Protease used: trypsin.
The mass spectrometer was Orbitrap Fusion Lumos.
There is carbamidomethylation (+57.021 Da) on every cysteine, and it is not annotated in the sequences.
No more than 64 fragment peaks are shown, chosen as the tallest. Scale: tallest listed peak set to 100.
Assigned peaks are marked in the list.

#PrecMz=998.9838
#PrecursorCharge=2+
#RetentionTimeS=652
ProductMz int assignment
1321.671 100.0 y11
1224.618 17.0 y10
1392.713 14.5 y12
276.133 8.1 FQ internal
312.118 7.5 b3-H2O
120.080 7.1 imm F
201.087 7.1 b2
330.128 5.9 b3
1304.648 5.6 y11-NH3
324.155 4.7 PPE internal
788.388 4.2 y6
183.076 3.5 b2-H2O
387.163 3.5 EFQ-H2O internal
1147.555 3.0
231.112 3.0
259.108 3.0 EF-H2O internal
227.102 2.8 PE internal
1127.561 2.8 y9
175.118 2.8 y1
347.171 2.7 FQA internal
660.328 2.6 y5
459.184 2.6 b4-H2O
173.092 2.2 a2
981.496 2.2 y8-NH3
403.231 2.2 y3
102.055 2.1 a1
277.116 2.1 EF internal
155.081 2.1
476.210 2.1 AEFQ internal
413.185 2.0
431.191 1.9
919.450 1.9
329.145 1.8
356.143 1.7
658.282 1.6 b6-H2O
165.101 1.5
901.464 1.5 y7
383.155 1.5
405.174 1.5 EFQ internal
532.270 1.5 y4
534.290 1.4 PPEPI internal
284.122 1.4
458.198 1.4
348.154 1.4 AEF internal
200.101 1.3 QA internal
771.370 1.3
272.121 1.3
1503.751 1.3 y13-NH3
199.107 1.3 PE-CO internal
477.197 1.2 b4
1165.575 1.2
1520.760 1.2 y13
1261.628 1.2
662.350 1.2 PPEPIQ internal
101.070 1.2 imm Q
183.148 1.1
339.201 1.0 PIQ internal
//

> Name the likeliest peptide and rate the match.
#1 EAEFQAPPEPIQQEVER	99%

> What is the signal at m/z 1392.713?
The peak at m/z 1392.713 belongs to y12, i.e. the last 12 residues (APPEPIQQEVER), charge 1+.

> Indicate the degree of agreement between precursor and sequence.
Taking 998.9842 as the calculated m/z, the error equals -0.4 ppm.

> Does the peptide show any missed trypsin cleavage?
No missed cleavages.